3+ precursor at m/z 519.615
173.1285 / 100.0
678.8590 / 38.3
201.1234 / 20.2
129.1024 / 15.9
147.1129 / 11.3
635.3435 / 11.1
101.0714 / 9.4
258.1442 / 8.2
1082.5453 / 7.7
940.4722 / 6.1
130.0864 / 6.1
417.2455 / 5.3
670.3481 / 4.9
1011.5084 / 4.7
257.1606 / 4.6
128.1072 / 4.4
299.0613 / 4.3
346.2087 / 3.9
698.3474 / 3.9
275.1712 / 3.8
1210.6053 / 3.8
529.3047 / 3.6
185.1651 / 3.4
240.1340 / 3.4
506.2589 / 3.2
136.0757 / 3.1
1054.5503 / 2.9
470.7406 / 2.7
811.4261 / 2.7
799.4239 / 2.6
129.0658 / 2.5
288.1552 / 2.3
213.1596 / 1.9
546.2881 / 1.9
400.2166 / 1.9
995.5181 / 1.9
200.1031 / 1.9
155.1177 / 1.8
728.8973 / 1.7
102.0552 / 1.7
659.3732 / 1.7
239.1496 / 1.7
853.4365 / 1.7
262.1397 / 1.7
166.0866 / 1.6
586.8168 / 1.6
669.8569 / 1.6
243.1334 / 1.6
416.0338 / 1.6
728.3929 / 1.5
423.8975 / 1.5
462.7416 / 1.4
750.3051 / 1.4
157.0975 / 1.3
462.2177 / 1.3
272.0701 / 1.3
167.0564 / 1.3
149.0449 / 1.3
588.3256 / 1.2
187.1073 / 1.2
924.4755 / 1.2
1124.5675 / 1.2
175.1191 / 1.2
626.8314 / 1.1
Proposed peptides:
- TVSPDRLELEAAQK [very strong]
Monoisotopic mass: 1555.8206 Da
Intensity explained: 75%
Cleavages seen: 11 of 13
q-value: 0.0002
From protein: Importin subunit beta-1 (Kpnb1, P70168)
Position in protein: 10-23
Residues the ladder does not order: R6-E8
Matched peaks:
- 173.1285: a2
- 678.8590: y12^2+
- 201.1234: b2
- 129.1024: y1-H2O
- 147.1129: y1
- 635.3435: y11^2+
- 101.0714: Q immonium
- 258.1442: y2-NH3
- 130.0864: y1-NH3
- 417.2455: y4
- 670.3481: y12-NH3^2+
- 257.1606: y2-H2O
- 346.2087: y3
- 275.1712: y2
- 529.3047: y9^2+
- 288.1552: b3
- 546.2881: y5
- 400.2166: y4-NH3
- 200.1031: int. AQ
- 728.8973: y13^2+ iso1
- 102.0552: E immonium
- 659.3732: y6
- 586.8168: y10^2+
- 669.8569: y12-H2O^2+
- 243.1334: int. LE
- 728.3929: y13^2+
- 423.8975: y11^3+
- 187.1073: int. VS
- 626.8314: y11-NH3^2+

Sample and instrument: Species sampled: Mus musculus. Enzyme used for proteolysis: trypsin. MS/MS on Q Exactive, fragmentation by HCD.